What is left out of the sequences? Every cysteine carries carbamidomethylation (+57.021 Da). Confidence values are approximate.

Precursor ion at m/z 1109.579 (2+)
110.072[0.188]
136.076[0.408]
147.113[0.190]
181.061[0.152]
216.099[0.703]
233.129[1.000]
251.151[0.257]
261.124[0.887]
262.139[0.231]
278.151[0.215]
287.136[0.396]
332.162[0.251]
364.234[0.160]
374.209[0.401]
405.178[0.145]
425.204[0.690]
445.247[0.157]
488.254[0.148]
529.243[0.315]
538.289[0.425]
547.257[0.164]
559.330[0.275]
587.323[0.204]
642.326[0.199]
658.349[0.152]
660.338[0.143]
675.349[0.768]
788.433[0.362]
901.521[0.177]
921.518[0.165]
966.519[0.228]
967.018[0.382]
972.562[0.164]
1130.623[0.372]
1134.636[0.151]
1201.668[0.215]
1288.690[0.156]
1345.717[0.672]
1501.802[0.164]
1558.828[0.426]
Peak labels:
* 110.072 = immonium H
* 136.076 = immonium Y
* 147.113 = y1
* 216.099 = b2
* 233.129 = int PY-CO
* 251.151 = int LH
* 261.124 = int PY
* 262.139 = y2
* 287.136 = b3
* 332.162 = int APY
* 364.234 = int LLH
* 374.209 = int PYL
* 425.204 = y3
* 445.247 = int APYL
* 488.254 = int PYLGG
* 529.243 = b5-H2O
* 538.289 = y4
* 547.257 = b5
* 587.323 = int PYLGGV
* 642.326 = b6-H2O
* 660.338 = b6
* 675.349 = y5
* 788.433 = y6
* 901.521 = y7
* 966.519 = y19 2+
* 967.018 = y19 2+ M+1
* 972.562 = y8
* 1130.623 = y10
* 1201.668 = y11
* 1288.690 = y12
* 1345.717 = y13
* 1501.802 = y15
* 1558.828 = y16
Call: SQAPYLGGVGSAGTALLHIYDK - secure, 99%
Modified residues: none | Chemical formula: C100H156N26O31 | Theoretical neutral mass: 2217.1430 Da | Explained intensity: 90%

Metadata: The biological source of the sample is Homo sapiens. How were the ions fragmented? By HCD.